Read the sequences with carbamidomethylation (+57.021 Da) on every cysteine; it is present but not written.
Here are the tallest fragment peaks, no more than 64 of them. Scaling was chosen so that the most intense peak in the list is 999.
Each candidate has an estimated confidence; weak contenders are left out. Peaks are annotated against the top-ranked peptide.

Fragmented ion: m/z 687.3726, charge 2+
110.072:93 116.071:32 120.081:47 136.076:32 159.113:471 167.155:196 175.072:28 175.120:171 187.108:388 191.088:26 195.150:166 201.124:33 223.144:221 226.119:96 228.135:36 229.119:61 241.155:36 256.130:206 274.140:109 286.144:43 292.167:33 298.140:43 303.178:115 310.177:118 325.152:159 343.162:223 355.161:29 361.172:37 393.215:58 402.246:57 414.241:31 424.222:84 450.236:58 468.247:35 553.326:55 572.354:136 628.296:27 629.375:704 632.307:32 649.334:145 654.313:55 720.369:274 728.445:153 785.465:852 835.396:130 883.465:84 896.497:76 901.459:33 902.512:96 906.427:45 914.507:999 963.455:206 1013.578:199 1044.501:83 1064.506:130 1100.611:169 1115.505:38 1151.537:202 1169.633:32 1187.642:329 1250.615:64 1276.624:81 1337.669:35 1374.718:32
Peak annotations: 175.12: y1 | 303.18: y3 | 402.25: y4 | 572.35: y6 | 629.38: y7 | 728.45: y8 | 785.47: y9 | 914.51: y10 | 1013.58: y11 | 1100.61: y12 | 1187.64: y13 | 187.11: b2 | 274.14: b3 | 361.17: b4 | 896.50: y10-18 | 1169.63: y13-18 | 256.13: b3-18 | 343.16: b4-18 | 628.30: b7-18 | 159.11: a2 | 175.07: int SS | 201.12: int VE-28 | 228.14: int GGL | 229.12: int VE
Proposed sequence: SVSSVEGVGGLVGAR
Reliability: 99%
Calculated mass: 1372.7310 Da
Precursor mass error: -0.3 ppm
Explained intensity: 62%
Bond coverage: 11 of 14
Species: Streptomyces rimosus

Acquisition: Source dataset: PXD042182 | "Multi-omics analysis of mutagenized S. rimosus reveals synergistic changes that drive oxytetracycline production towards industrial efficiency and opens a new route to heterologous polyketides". Organism of origin: Streptomyces rimosus subsp. rimosus. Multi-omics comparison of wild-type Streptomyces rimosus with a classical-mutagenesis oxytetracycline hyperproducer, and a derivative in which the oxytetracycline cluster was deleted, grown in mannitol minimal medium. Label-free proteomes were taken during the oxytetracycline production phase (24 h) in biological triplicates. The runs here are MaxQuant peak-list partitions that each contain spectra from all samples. Experimental condition: material: cells. Digestion of the proteins employed trypsin. MS instrument: Q Exactive HF. The peak lists were processed by MaxQuant, which moves fragments of known charge to their 1+ m/z.